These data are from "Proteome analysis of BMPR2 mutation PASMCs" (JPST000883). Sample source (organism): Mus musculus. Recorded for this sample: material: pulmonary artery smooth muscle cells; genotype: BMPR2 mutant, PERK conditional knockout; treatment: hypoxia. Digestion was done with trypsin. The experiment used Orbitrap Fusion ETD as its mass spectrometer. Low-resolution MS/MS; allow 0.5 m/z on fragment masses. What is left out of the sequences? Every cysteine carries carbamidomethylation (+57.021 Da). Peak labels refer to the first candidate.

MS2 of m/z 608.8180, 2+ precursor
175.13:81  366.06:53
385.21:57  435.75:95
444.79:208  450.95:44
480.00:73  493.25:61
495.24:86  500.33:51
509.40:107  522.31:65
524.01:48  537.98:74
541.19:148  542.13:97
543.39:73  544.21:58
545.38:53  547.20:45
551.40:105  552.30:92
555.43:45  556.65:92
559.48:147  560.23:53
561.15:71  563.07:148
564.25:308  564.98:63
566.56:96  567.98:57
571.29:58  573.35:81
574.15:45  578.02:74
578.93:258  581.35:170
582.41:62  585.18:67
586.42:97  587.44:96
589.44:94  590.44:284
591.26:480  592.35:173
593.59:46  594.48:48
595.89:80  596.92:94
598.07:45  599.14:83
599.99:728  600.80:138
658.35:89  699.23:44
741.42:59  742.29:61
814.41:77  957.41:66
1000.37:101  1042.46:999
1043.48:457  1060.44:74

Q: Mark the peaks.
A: [(175.13, "y1 +R"), (559.48, "y4 +RLD"), (444.79, "y7^2 +EAE"), (509.40, "y8^2 +E"), (573.35, "y9^2 +K"), (658.35, "b6"), (814.41, "b7 +R"), (1042.46, "b9 +LD"), (385.21, "y3-18"), (741.42, "y6-18"), (742.29, "y6-17"), (1000.37, "y8-17"), (564.25, "y9-18^2"), (599.99, "precursor-18^2"), (1043.48, "b9 isotope")]

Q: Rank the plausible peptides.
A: AKEEAERLDR [very high, 99%]

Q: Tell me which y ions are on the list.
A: y1, y4, y7, y8 and y9.

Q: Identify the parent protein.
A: Radixin (Rdx, P26043), residues 382 to 391.

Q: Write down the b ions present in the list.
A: b6, b7 and b9.

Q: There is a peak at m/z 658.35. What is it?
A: Assignment for m/z 658.35: b6, i.e. the first 6 residues (AKEEAE), charge 1+.